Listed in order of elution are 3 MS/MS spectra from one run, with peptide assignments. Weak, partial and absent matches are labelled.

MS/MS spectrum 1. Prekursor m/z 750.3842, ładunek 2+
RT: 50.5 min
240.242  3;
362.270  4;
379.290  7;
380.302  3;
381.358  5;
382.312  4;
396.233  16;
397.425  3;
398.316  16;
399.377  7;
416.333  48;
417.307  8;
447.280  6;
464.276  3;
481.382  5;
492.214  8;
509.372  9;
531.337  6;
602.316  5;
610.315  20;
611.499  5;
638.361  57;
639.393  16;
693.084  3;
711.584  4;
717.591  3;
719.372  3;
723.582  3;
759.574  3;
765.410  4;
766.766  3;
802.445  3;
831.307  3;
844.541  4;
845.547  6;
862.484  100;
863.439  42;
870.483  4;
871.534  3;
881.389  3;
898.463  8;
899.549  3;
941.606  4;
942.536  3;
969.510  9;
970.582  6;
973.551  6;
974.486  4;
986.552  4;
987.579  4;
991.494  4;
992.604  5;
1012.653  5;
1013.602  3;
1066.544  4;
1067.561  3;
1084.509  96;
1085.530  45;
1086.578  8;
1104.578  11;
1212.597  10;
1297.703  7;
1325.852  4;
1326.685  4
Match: (-17.03)-QQRLEPYADQLR - high, 95%
Matched intensity: 52%
Cleavages seen: 8 of 11
Interpreted peaks:
* 602.316 = y5
* 638.361 = b5
* 765.410 = y6
* 862.484 = y7
* 881.389 = b7-NH3
* 898.463 = b7
* 969.510 = b8
* 974.486 = y8-NH3
* 991.494 = y8
* 1066.544 = b9-H2O
* 1067.561 = b9-H2O 13C
* 1084.509 = b9
* 1085.530 = b9 13C
* 1086.578 = y9-H2O
* 1104.578 = y9
* 1212.597 = b10

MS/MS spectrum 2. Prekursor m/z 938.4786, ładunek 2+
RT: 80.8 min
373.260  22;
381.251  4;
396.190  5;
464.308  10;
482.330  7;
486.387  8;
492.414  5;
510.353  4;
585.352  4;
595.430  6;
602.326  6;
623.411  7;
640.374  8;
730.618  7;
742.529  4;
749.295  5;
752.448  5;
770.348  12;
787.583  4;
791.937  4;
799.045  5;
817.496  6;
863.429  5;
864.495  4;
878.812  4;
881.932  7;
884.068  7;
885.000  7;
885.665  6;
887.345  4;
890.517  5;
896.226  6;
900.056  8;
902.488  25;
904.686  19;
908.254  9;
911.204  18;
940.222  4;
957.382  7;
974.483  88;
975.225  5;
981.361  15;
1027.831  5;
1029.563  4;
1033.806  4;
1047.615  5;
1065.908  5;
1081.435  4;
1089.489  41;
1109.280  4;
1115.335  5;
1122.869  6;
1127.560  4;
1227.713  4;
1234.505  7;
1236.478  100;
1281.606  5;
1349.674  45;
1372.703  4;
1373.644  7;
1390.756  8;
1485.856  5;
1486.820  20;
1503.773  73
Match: IEGNLIFDPNNYLPKE - low, 50%
Interpreted peaks:
* 396.190 = b4-H2O
* 640.374 = b6
* 881.932 = y15²⁺
* 902.488 = b8
* 974.483 = y8
* 1089.489 = y9
* 1349.674 = y11
* 1372.703 = b12-H2O
* 1373.644 = b12-NH3
* 1503.773 = b13

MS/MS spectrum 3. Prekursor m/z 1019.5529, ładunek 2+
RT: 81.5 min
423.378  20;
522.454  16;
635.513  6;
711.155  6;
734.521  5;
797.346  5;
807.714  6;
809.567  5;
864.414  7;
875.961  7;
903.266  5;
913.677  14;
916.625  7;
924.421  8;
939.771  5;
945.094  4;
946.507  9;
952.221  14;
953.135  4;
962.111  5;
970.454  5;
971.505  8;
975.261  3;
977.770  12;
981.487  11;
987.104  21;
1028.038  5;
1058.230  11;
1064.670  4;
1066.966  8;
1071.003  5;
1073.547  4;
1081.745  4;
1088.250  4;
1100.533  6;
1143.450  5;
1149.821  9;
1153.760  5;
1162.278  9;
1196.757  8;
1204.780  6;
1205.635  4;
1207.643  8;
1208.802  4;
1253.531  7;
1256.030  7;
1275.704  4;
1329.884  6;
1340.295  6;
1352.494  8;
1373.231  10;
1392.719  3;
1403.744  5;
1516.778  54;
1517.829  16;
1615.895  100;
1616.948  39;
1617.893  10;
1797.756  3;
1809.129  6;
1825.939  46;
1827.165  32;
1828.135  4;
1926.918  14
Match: no confident match

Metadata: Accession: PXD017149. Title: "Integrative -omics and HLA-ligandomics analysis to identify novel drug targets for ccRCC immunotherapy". The origin of the sample is Homo sapiens. HLA ligandomics of clear cell renal cell carcinoma tumors, paired non-tumor kidney tissue and benign tissues was used to find tumor-exclusive HLA-presented peptides. These were intersected with ccRCC-enriched pathway genes from transcriptomics to propose immunotherapy targets. The peptides were measured without protease digestion. Acquisition details: instrument LTQ Orbitrap, fragmentation CID.